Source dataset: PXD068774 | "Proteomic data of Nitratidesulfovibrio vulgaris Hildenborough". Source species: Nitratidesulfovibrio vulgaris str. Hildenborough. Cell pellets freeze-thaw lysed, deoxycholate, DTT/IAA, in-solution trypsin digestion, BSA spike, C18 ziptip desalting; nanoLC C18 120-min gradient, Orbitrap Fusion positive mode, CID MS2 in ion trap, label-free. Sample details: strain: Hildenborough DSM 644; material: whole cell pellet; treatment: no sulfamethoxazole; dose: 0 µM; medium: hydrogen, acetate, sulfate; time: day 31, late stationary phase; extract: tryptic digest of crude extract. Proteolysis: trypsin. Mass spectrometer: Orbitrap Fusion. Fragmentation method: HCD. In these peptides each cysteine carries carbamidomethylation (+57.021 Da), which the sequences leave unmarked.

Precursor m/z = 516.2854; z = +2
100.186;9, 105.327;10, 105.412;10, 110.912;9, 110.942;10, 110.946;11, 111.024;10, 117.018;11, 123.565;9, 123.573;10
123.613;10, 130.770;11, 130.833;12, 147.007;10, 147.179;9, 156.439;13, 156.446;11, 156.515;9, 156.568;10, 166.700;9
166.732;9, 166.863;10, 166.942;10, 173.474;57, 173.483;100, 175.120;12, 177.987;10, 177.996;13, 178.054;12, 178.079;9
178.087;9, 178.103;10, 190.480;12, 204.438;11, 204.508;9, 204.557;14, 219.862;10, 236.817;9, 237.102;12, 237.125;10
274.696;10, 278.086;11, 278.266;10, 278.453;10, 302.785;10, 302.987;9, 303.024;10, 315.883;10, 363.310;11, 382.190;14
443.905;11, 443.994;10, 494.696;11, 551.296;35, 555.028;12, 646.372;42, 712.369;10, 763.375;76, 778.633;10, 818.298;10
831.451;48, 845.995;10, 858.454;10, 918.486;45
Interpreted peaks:
y1	175.120
y5	646.372
y7	831.451
y8	918.486
Sequence: LSGQLNFPR, probability 90%
Elemental formula: C46H74N14O13; Monoisotopic mass: 1030.5560 Da; Precursor mass error: +0.3 ppm; Cleavages seen: 4 of 8; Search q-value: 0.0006; Protein: Hydantoinase/oxoprolinase family protein (DVU_2240, Q729V7); Residues: 169-177; Species: Nitratidesulfovibrio vulgaris; Neutral mass: 1030.556 Da; Order not shown by the fragments: G3-Q4, L5-P8